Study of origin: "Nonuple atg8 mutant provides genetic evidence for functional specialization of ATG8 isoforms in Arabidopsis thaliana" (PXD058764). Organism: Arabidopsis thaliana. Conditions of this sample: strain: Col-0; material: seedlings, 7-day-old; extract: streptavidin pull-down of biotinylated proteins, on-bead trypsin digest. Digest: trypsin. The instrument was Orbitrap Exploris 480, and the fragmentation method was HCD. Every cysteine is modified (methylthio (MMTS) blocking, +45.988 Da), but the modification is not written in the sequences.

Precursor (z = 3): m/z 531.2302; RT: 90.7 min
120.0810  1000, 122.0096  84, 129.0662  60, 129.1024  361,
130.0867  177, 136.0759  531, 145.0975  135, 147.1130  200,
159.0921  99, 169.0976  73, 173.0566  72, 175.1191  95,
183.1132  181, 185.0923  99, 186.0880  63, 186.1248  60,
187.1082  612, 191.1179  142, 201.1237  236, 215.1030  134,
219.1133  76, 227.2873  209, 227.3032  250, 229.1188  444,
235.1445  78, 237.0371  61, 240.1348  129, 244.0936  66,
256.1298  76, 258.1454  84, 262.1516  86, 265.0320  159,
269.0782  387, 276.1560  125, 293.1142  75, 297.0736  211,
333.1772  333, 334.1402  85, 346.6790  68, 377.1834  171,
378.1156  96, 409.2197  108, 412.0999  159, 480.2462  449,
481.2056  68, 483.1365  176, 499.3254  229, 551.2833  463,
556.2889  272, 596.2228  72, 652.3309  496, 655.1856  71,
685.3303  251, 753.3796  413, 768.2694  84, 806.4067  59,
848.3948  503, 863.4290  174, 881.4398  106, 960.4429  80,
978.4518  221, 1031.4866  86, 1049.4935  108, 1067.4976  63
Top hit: IDCFADGATTAFGEK (prob. 99%)
PTMs: only the fixed ones
Formula: C68H102N16O24S2
Monoisotopic mass: 1590.6694 Da
Mass error: -0.4 ppm
Matched intensity: 61%
Backbone bonds with an ion: 13 of 14
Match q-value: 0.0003
Order taken from the database: I1-D2
Assigned peaks:
- imm F, 120.08
- int. GA, 129.07
- y1-18, 129.10
- y1-17, 130.09
- y1, 147.11
- int. DG, 173.06
- int. FA-28, 191.12
- a2, 201.12
- int. FA, 219.11
- b2, 229.12
- int. DC-28, 237.04
- int. ADG, 244.09
- y2-18, 258.15
- int. DC, 265.03
- int. CF-28, 269.08
- y2, 276.16
- int. CF, 297.07
- y3, 333.18
- int. FAD, 334.14
- int. TAFG, 377.18
- b3, 378.12
- int. DCF, 412.10
- y4, 480.25
- int. DCFA, 483.14
- y5, 551.28
- b5, 596.22
- y6, 652.33
- y7, 753.38
- b7, 768.27
- y8-18, 806.41
- y9-18, 863.43
- y9, 881.44
- y10-18, 978.45
- y11-18, 1049.49
- y11, 1067.50